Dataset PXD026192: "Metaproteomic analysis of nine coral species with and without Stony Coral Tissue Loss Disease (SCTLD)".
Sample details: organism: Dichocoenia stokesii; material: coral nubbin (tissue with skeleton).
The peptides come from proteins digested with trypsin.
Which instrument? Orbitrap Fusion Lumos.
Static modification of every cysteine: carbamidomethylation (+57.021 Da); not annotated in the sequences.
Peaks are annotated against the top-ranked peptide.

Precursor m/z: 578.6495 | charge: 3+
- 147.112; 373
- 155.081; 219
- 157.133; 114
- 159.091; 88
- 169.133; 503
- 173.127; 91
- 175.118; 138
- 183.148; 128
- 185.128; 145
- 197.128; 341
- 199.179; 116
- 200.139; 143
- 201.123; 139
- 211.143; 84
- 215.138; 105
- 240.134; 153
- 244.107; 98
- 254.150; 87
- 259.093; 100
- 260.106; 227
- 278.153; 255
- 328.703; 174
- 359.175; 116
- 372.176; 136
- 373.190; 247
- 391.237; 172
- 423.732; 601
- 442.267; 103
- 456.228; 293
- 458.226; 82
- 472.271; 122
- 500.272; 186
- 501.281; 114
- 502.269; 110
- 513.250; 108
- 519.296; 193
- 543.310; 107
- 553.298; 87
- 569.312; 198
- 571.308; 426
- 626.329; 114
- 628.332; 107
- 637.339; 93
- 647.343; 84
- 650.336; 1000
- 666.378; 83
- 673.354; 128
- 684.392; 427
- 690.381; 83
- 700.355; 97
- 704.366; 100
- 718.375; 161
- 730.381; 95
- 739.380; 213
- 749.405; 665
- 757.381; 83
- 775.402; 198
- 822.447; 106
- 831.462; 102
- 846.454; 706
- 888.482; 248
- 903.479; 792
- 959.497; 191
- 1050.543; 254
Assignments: [(147.11, "y1"), (278.15, "y2"), (391.24, "y3"), (519.30, "y4"), (650.34, "y5"), (749.41, "y6"), (846.45, "y7"), (423.73, "y7²⁺"), (903.48, "y8"), (1050.54, "y9"), (775.40, "y13²⁺"), (185.13, "b2"), (442.27, "b4"), (571.31, "b5"), (684.39, "b6"), (831.46, "b7"), (888.48, "b8"), (501.28, "y4-H2O"), (502.27, "y4-NH3"), (553.30, "b5-H2O"), (666.38, "b6-H2O"), (157.13, "a2"), (543.31, "a5"), (155.08, "internal GP"), (169.13, "internal PV-CO"), (197.13, "internal PV"), (200.14, "internal AK"), (254.15, "internal GPV"), (259.09, "internal EE"), (260.11, "internal MQ"), (359.18, "internal VMQ"), (372.18, "internal EEI"), (373.19, "internal MQI"), (456.23, "internal PVMQ"), (458.23, "internal AKEE"), (500.27, "internal KEEI"), (569.31, "internal PVMQI"), (700.36, "internal PVMQIM")]
Proposed sequence: IAKEEIFGPVMQIMK, 0.99
PTMs: none
Backbone bonds with an ion: 12 of 14
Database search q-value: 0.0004
Observed mass: 1732.927 Da